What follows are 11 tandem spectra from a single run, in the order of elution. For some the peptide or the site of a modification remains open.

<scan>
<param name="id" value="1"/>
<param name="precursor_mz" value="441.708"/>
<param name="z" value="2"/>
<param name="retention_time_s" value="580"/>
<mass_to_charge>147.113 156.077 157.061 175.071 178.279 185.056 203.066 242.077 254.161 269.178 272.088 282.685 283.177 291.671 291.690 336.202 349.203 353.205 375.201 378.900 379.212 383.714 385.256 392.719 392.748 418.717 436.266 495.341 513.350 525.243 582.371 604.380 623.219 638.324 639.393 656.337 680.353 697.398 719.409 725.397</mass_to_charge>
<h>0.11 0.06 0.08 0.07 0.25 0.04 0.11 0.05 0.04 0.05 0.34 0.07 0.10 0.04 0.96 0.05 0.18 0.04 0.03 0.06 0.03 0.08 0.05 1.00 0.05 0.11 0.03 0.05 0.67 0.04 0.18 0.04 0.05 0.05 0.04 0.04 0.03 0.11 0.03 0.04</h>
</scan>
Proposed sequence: SDS[+79.9663]PRLK
Probability: 99%
Runners-up: none
Elemental formula: C33H60N11O15P | Explained intensity: 74%
Peak assignments:
147.113  y1
513.350  y4
680.353  y5
203.066  b2
623.219  b5
495.341  y4-H2O
582.371  y5-H3PO4
291.690  y5-H3PO4²⁺
697.398  y6-H3PO4
349.203  y6-H3PO4²⁺
185.056  b2-H2O
272.088  b3-H3PO4
525.243  b5-H3PO4
638.324  b6-H3PO4
175.071  a2
392.719  parent-H3PO4²⁺
254.161  int. PR

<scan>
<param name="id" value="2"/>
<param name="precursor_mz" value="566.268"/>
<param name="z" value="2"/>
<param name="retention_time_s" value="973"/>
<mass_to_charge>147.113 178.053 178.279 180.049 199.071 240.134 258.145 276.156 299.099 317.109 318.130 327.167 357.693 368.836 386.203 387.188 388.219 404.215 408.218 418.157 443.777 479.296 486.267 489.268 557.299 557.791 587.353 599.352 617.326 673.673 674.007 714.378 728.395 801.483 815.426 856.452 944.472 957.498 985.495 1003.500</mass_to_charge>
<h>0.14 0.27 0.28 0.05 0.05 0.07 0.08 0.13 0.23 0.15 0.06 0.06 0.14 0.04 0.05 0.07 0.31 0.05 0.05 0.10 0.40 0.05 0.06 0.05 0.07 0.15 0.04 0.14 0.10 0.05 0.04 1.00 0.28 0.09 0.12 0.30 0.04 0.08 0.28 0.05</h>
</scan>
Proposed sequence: [+43.0058]-GSETPGATPGSK
Probability: 85%
Runners-up: none
Elemental formula: C45H74N14O20 | Explained intensity: 44%
Peak assignments:
147.113  y1
388.219  y4
489.268  y5
617.326  y7
714.378  y8
357.693  y8²⁺
815.426  y9
408.218  y9²⁺
944.472  y10
317.109  b3
418.157  b4
299.099  b3-H2O
318.130  int. SET
327.167  int. TPGA

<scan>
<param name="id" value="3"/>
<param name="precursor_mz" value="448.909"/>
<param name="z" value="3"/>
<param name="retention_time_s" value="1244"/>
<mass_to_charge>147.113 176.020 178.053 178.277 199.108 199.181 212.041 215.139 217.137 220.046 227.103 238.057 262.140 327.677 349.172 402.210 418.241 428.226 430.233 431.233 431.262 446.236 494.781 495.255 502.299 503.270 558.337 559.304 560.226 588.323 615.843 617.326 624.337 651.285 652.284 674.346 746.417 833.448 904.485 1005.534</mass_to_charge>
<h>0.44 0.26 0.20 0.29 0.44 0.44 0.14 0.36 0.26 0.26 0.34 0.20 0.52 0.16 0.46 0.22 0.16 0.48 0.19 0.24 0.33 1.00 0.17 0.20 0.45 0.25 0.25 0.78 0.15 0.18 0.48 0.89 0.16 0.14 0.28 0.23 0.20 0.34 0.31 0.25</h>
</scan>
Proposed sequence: PELTASTERVNK
Probability: 99%
Runners-up: none
Elemental formula: C56H97N17O21 | Explained intensity: 21% | Protein match: Breast cancer type 1 susceptibility protein (BRCA1, P38398) | Protein positions: 1637-1648
Peak assignments:
147.113  y1
746.417  y6
833.448  y7
904.485  y8
1005.534  y9
503.270  y9²⁺
624.337  y11²⁺
227.103  b2
199.108  a2

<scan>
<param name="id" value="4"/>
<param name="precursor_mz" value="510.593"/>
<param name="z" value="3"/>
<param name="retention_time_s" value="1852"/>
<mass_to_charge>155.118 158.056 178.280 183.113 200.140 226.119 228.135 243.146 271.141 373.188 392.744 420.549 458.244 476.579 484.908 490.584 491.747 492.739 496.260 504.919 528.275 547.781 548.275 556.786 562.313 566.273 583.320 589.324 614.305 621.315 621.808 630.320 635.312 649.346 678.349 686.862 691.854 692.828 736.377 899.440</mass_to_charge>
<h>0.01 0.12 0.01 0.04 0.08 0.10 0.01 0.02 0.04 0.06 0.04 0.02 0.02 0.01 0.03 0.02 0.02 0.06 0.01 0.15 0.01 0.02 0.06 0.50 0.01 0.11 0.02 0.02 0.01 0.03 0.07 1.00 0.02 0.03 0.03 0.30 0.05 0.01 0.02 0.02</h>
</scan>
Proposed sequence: [+43.0058]-NIFGRYSSQRMK
Probability: 90%
Runners-up: none
Elemental formula: C65H104N22O19S | Explained intensity: 76%
Peak assignments:
562.313  y4
649.346  y5
736.377  y6
899.440  y7
528.275  y8²⁺
556.786  y9²⁺
630.320  y10²⁺
420.549  y10³⁺
686.862  y11²⁺
458.244  y11³⁺
158.056  b1
271.141  b2
547.781  y9-H2O²⁺
548.275  y9-NH3²⁺
621.315  y10-H2O²⁺
621.808  y10-NH3²⁺
678.349  y11-NH3²⁺
614.305  b5-NH3
243.146  a2
504.919  parent-NH3³⁺

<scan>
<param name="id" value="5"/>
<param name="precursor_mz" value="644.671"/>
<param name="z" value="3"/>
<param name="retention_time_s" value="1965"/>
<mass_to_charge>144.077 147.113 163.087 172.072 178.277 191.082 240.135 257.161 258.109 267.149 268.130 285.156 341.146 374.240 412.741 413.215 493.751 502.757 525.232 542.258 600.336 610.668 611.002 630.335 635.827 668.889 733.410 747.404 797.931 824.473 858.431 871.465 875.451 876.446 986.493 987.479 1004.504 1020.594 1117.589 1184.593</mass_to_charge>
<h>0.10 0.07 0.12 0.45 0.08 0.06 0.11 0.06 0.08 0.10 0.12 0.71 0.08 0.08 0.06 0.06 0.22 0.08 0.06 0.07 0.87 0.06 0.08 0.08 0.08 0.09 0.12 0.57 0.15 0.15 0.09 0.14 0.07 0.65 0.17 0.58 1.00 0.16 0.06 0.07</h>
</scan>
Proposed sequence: [+43.0058]-FFEETSKPVPQRPAQK
Probability: 40%
Runners-up: none
Peak assignments:
147.113  y1
824.473  y7
412.741  y7²⁺
1020.594  y9
668.889  y12²⁺
733.410  y13²⁺
797.931  y14²⁺
871.465  y15²⁺
191.082  b1
257.161  y2-H2O
163.087  a1

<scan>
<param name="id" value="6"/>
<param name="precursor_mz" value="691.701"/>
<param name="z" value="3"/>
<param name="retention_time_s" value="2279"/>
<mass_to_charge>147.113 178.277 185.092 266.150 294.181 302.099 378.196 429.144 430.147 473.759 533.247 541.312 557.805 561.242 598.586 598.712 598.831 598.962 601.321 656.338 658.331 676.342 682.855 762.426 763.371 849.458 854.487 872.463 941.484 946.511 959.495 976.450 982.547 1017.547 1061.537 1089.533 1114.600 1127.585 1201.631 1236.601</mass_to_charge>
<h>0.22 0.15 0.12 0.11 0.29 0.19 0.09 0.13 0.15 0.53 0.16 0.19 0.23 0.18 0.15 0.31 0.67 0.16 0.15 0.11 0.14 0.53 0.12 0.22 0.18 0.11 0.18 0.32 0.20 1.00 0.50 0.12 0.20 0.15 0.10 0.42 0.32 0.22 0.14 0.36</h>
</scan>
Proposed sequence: [+43.0058]-RIDFTPVSPAPSPTRGFGK
Probability: 25%
Runners-up: none
Peak assignments:
147.113  y1
762.426  y7
849.458  y8
946.511  y9
473.759  y9²⁺
1017.547  y10
1114.600  y11
557.805  y11²⁺
1201.631  y12
601.321  y12²⁺
676.342  b5
872.463  b7
959.495  b8
1127.585  b10
656.338  b12²⁺
658.331  b5-H2O
378.196  b6-H2O²⁺
941.484  b8-H2O
185.092  int. SP
266.150  int. PAP

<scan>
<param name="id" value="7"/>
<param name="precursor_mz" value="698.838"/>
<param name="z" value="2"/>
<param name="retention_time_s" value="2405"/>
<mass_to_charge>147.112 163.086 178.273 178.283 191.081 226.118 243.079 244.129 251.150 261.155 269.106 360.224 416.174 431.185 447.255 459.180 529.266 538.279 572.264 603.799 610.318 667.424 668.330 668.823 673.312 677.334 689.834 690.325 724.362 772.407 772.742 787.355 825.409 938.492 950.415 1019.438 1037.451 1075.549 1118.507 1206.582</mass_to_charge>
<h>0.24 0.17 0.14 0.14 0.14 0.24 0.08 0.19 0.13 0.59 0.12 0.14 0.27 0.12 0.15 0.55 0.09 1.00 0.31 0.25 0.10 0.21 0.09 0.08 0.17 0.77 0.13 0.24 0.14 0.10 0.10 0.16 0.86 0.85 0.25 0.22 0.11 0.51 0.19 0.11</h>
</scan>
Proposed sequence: [+43.0058]-FMHLTNYSVNK
Probability: 90%
Runners-up: none
Elemental formula: C62H93N17O18S | Explained intensity: 78%
Peak assignments:
147.112  y1
261.155  y2
360.224  y3
447.255  y4
610.318  y5
724.362  y6
825.409  y7
938.492  y8
1075.549  y9
538.279  y9²⁺
1206.582  y10
603.799  y10²⁺
191.081  b1
459.180  b3
572.264  b4
673.312  b5
787.355  b6
950.415  b7
1037.451  b8
244.129  y2-NH3
1019.438  b8-H2O
1118.507  b9-H2O
163.086  a1
431.185  a3
689.834  parent-H2O²⁺
690.325  parent-NH3²⁺
251.150  int. HL
269.106  int. MH

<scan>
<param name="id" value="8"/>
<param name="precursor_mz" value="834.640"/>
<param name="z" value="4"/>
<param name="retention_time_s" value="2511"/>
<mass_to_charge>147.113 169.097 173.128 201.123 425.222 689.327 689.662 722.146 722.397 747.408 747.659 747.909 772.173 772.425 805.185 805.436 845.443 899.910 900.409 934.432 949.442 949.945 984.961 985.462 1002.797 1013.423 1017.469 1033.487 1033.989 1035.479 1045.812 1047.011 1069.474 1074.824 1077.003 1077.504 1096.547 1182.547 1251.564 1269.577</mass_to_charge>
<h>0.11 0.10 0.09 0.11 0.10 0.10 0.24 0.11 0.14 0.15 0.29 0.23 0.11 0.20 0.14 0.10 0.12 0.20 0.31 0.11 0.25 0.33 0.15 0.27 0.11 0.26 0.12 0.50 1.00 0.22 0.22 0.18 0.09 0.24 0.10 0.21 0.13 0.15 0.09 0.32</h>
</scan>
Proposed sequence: LSETSRMETFSPAVGN[+0.9840]RIDVMGGSEEEFMK
Probability: 80%
Runners-up: LSETSRMETFSPAVGNRIDVMGGSEEEFMK as its M+1 isotope 10%
Either deamidation, or the instrument picked a heavier isotope.
Protein match: HAUS augmin-like complex subunit 6 (HAUS6, Q7Z4H7) | Protein positions: 705-734
Peak assignments for the first candidate:
147.113  y1
425.222  y3
1013.423  y9
900.409  y16²⁺
949.945  y17²⁺
985.462  y18²⁺
1033.989  y19²⁺
689.662  y19³⁺
1077.504  y20²⁺
1002.797  y27³⁺
1045.812  y28³⁺
1074.824  y29³⁺
201.123  b2
934.432  b8
1035.479  b9
1182.547  b10
1269.577  b11
1047.011  b19²⁺
1096.547  b20²⁺
1017.469  b9-H2O
1251.564  b11-H2O
173.128  a2
169.097  int. PA

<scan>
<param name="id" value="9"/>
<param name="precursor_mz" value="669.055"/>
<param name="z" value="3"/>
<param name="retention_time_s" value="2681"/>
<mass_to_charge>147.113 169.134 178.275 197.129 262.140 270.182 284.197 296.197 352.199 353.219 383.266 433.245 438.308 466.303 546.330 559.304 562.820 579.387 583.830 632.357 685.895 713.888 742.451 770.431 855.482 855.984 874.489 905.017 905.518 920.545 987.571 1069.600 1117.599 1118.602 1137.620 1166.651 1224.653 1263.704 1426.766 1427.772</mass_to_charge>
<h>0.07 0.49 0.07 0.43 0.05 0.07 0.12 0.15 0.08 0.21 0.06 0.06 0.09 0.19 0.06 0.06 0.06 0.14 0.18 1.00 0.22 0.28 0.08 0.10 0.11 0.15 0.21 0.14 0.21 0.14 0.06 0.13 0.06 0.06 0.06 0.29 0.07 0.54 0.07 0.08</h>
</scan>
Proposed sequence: PVVGIIYPPPEVRNIVDK
Probability: 99%
Runners-up: none
Elemental formula: C94H153N23O25 | Explained intensity: 81%
Peak assignments:
147.113  y1
262.140  y2
1069.600  y9
1166.651  y10
583.830  y10²⁺
1263.704  y11
632.357  y11²⁺
1426.766  y12
713.888  y12²⁺
770.431  y13²⁺
855.482  y15²⁺
905.017  y16²⁺
197.129  b2
296.197  b3
353.219  b4
466.303  b5
579.387  b6
742.451  b7
169.134  a2
438.308  a5
270.182  int. VGI
284.197  int. GII
383.266  int. VGII
855.984  y15²⁺ isotope
905.518  y16²⁺ isotope
1427.772  y12 isotope

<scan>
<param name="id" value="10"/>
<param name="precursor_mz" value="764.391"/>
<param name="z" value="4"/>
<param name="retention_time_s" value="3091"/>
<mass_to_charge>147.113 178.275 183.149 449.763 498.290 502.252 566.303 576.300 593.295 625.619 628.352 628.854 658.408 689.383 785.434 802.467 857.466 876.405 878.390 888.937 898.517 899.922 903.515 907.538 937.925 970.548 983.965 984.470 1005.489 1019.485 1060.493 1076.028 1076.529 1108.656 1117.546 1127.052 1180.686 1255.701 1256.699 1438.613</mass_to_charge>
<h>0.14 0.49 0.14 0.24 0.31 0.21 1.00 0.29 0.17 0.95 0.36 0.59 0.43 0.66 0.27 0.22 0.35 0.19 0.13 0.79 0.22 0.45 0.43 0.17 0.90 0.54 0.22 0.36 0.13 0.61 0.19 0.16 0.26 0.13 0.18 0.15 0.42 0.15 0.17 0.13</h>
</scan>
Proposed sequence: no peptide assigned

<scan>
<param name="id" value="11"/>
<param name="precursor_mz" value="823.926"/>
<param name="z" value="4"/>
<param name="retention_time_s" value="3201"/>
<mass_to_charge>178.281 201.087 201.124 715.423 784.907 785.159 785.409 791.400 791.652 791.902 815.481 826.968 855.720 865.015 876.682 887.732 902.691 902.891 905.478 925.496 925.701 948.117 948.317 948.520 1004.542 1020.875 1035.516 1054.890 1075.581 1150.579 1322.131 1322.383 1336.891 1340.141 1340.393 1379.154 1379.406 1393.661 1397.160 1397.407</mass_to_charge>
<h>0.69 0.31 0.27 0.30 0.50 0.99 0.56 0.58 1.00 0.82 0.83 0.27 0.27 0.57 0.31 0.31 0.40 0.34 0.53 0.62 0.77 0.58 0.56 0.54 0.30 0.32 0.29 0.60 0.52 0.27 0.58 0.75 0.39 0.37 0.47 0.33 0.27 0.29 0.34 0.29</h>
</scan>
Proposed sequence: MTCDIRGSLQEDSQVTVAIVLENRSSSILK
Probability: 60%
Runners-up: none
Peak assignments:
715.423  y13²⁺
815.481  y15²⁺
865.015  y16²⁺
1020.875  y28³⁺

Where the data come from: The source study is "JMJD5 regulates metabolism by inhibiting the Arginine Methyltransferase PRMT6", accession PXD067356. Species listed for the study: Homo sapiens and Mus musculus. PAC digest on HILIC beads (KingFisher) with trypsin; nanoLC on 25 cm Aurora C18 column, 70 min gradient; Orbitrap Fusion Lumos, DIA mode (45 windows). Sample details: genotype: JMJD5 wild type. The sample was digested using trypsin. The instrument in this experiment was Orbitrap Fusion Lumos; ions were fragmented by HCD.